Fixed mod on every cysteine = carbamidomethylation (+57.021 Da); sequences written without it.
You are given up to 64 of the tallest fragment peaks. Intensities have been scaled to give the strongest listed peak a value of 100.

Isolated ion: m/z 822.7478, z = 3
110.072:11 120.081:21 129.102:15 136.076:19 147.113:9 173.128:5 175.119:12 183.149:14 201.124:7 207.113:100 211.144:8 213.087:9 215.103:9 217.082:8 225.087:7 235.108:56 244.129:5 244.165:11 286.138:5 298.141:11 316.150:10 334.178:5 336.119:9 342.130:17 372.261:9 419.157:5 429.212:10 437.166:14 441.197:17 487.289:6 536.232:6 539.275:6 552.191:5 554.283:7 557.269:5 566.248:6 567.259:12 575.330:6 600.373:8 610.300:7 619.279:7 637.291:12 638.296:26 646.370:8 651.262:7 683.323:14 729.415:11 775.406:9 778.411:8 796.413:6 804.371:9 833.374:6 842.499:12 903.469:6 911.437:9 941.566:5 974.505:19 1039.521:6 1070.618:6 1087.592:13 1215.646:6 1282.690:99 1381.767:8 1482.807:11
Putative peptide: SFVDTGYDVTVPDEVIEIDKPK, near certain
Molecular formula: C111H172N24O39
Mass error: +0.1 ppm
Matched intensity: 66%
Bond coverage: 14 of 21
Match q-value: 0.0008
Residues whose order the peaks leave open: S1-F2, D4-V9, P12-D13
Peaks accounted for: F immonium 120.081 | y1-H2O 129.102 | Y immonium 136.076 | y1 147.113 | internal VT-CO 173.128 | internal VT 201.124 | a2 207.113 | internal PD 213.087 | internal VD 215.103 | internal DT 217.082 | b2 235.108 | internal DK 244.129 | y2 244.165 | internal VDT-H2O 298.141 | internal VDT 316.150 | b3 334.178 | internal GYD 336.119 | internal PDE 342.130 | y3 372.261 | internal DTGY 437.166 | internal VPDE 441.197 | y4 487.289 | internal PDEVI 554.283 | y5 600.373 | internal PDEVIE 683.323 | y6 729.415 | y7 842.499 | y8 941.566 | y9 1070.618 | y11 1282.690 | y12 1381.767 | y13 1482.807

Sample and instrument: The study covers Spodoptera frugiperda and Trichoplusia ni. The sample: strain: Sf21; material: cells; extract: tryptic peptides, high pH reversed-phase prefractionated; method: MaxQuant Andromeda peak list, HCD FTMS. The peptides come from proteins digested with trypsin. Processing: isotope clusters collapsed and converted to charge 1; other peaks left as measured.